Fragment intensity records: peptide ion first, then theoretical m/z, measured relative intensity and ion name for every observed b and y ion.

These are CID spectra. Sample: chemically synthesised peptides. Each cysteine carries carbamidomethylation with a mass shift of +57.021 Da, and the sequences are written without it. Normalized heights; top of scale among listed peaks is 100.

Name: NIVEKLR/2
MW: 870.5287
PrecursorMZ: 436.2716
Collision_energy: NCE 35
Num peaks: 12
175.119 3 y1
228.134 20 b2
288.203 6 y2
322.708 15 y5(2+)
327.203 10 b3
349.216 1 b6(2+)
379.250 12 y6(2+)
416.298 12 y3
456.245 2 b4
545.341 32 y4
644.409 100 y5
697.424 2 b6

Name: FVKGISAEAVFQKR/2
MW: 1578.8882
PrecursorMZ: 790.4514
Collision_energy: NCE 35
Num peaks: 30
247.144 1 b2
303.214 2 y2
375.239 2 b3
431.272 5 y3
432.261 8 b4
439.248 2 y7(2+)
518.283 4 y9(2+)
545.345 18 b5
574.825 1 y10(2+)
578.341 17 y4
603.336 12 y11(2+)
632.377 5 b6
639.348 1 b12(2+)
667.383 100 y12(2+)
677.409 13 y5
703.414 6 b7
716.917 7 y13(2+)
748.446 22 y6
832.456 6 b8
877.489 19 y7
903.493 5 b9
948.526 19 y8
1002.562 9 b10
1035.558 68 y9
1148.642 11 y10
1149.630 10 b11
1205.664 42 y11
1277.689 3 b12
1333.759 6 y12
1405.784 7 b13

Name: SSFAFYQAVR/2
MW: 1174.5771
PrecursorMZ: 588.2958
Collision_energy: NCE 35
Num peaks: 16
175.119 12 y1
274.187 31 y2
322.140 16 b3
345.224 28 y3
392.211 1 y6(2+)
393.177 38 b4
473.283 37 y4
540.245 43 b5
544.780 2 y9(2+)
636.346 100 y5
703.309 15 b6
783.415 95 y6
831.367 18 b7
854.452 51 y7
902.404 33 b8
1001.473 53 b9

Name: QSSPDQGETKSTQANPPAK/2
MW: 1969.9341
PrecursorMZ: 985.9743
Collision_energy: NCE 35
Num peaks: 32
315.203 5 y3
412.255 86 y4
515.210 8 b5
526.298 10 y5
571.812 2 y11(2+)
597.336 9 y6
643.268 1 b6
664.844 4 y13(2+)
725.394 3 y7
728.873 100 y14(2+)
786.387 4 y15(2+)
826.442 22 y8
828.877 2 b16(2+)
829.332 7 b8
834.913 50 y16(2+)
877.403 3 b17(2+)
878.429 33 y17(2+)
912.922 12 b18(2+)
913.474 51 y9
921.945 5 y18(2+)
930.380 3 b9
1041.569 10 y10
1058.475 3 b10
1142.616 26 y11
1271.659 8 y12
1328.680 22 y13
1374.613 1 b13
1445.650 3 b14
1456.739 24 y14
1559.693 18 b15
1656.746 1 b16
1668.819 3 y16

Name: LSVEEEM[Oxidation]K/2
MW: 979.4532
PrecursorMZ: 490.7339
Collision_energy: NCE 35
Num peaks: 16
147.113 3 y1
201.123 25 b2
276.620 3 y4(2+)
294.148 7 y2
300.192 3 b3
390.676 42 y6(2+)
423.191 7 y3
429.234 9 b4
434.192 5 y7(2+)
552.233 25 y4
558.277 4 b5
681.276 63 y5
687.320 2 b6
780.344 100 y6
834.355 6 b7
867.376 31 y7

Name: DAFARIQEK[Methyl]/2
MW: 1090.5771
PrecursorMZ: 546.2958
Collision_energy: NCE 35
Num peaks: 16
161.128 3 y1
290.171 4 y2
334.140 2 b3
379.730 1 y6(2+)
401.714 2 b7(2+)
418.230 2 y3
453.264 7 y7(2+)
488.782 100 y8(2+)
531.314 5 y4
561.278 2 b5
674.362 2 b6
687.415 2 y5
758.452 3 y6
802.421 4 b7
905.520 2 y7
931.463 21 b8

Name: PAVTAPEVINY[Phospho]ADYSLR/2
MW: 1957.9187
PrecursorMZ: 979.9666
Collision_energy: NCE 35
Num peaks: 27
369.213 3 b4
375.235 5 y3
440.250 16 b5
538.298 14 y4
653.325 6 y5
666.346 3 b7
724.362 6 y6
760.345 12 y12(2+)
765.414 9 b8
795.864 9 y13(2+)
846.387 8 y14(2+)
878.498 7 b9
895.922 8 y15(2+)
931.440 7 y16(2+)
967.392 4 y7
992.541 1 b10
1081.435 21 y8
1194.519 28 y9
1235.571 3 b11
1293.588 10 y10
1306.608 2 b12
1421.635 12 b13
1422.630 9 y11
1519.683 100 y12
1584.698 3 b14
1590.720 12 y13
1691.768 9 y14

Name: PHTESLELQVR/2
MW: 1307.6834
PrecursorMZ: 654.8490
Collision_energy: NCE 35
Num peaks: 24
235.119 99 b2
274.187 4 y2
276.624 1 b5(2+)
336.167 5 b3
397.688 1 b7(2+)
402.246 10 y3
422.748 1 y7(2+)
465.209 8 b4
515.330 22 y4
518.259 1 b9(2+)
537.793 1 y9(2+)
552.241 4 b5
606.323 62 y10(2+)
644.373 13 y5
665.325 3 b6
757.457 13 y6
794.368 9 b7
844.489 33 y7
907.452 8 b8
973.531 30 y8
1035.510 6 b9
1074.579 100 y9
1134.579 7 b10
1211.638 1 y10

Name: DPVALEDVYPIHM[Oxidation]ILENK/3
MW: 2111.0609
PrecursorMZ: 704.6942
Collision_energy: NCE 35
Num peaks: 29
261.156 3 y2
312.155 10 b3
383.193 13 b4
390.198 1 y3
450.734 2 y7(2+)
496.277 11 b5
503.282 1 y4
555.802 22 y9(2+)
616.366 2 y5
625.319 8 b6
637.334 23 y10(2+)
675.340 2 b12(2+)
686.868 34 y11(2+)
740.346 5 b7
744.382 11 y12(2+)
763.402 2 y6
805.400 2 b14(2+)
808.903 47 y13(2+)
839.415 8 b8
861.942 3 b15(2+)
865.445 70 y14(2+)
900.964 100 y15(2+)
926.464 20 b16(2+)
950.498 23 y16(2+)
983.485 3 b17(2+)
999.024 2 y17(2+)
1002.478 7 b9
1110.598 6 y9
1273.661 1 y10

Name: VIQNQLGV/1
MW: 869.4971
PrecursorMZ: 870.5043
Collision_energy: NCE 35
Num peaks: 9
341.218 4 b3
416.250 3 y4
455.261 14 b4
530.293 9 y5
583.320 36 b5
658.352 19 y6
696.404 100 b6
753.425 30 b7
771.436 7 y7

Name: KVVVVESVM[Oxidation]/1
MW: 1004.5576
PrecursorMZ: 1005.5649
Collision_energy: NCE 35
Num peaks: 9
426.307 4 b4
525.376 14 b5
580.265 3 y5
654.419 20 b6
679.333 2 y6
741.451 19 b7
778.401 2 y7
840.519 100 b8
877.470 1 y8